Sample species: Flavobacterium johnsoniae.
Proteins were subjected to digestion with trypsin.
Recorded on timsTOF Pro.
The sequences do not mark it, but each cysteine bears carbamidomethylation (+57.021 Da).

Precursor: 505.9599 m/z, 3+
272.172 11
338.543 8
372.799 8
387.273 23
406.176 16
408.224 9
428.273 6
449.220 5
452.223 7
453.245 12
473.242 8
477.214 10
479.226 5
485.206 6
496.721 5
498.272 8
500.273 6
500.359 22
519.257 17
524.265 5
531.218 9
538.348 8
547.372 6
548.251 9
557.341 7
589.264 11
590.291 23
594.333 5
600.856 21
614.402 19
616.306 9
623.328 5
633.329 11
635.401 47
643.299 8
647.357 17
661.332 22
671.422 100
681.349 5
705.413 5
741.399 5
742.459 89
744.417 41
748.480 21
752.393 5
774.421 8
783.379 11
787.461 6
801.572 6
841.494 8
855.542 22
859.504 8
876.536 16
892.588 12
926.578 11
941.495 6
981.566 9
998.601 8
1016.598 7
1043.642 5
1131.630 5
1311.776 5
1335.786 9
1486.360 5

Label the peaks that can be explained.
  387.27 y3 +IVR
  500.36 y4 +I
  614.40 y5 +N
  671.42 y6 +G
  742.46 y7 +A
  855.54 y8 +I
  428.27 y8^2
  926.58 y9 +A
  519.26 b5
  590.29 b6 +A
  661.33 b7 +A
  774.42 b8 +I
  406.18 int(YGGQ)

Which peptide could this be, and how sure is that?
IYGGQAAIAGNIIVR - 99%

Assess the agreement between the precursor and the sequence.
From the calculated m/z, 505.9596, an error of +0.6 ppm follows.

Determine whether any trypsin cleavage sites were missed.
No missed cleavages.